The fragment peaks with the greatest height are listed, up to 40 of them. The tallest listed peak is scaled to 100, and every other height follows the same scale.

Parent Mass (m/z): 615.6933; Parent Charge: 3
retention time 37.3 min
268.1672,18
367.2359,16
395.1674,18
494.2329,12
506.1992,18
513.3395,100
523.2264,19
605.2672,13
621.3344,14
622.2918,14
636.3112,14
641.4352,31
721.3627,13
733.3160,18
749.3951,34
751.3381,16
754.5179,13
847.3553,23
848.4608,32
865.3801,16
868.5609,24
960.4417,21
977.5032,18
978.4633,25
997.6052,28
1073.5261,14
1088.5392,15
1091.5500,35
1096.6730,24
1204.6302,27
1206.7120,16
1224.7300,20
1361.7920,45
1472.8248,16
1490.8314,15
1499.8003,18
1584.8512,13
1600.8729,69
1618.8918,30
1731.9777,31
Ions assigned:
y5 513.3395
y6 +K 641.4352
y7 +L 754.5179
y8 +N 868.5609
y9 +E 997.6052
y10 +V 1096.6730
y11 +Q 1224.7300
y12 +H 1361.7920
y13 +E 1490.8314
y14 +Q 1618.8918
y15 +I 1731.9777
b5 621.3344
b6 +Q 749.3951
b7 +V 848.4608
b8 +E 977.5032
b9 +N 1091.5500
b10 +L 1204.6302
y11-H2O 1206.7120
y13-H2O 1472.8248
y14-H2O 1600.8729
internal PAV 268.1672
internal PAVV 367.2359
internal QEH 395.1674
internal EHQV 494.2329
internal QEHQ 523.2264
Peptide matches:
1. LIQEHQVENLKPAVVK (confidence 0.99)
Formula: C83H141N23O24 | Calculated mass: 1844.0520 Da | Bond coverage: 11 of 15 | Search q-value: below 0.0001 | Residues whose order the peaks leave open: P12-K16

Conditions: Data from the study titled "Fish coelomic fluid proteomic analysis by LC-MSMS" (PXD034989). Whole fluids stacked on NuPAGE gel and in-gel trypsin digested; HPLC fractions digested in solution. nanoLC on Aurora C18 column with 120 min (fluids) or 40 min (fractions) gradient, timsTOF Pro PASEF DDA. Digestion enzyme: trypsin. The instrument used was timsTOF Pro.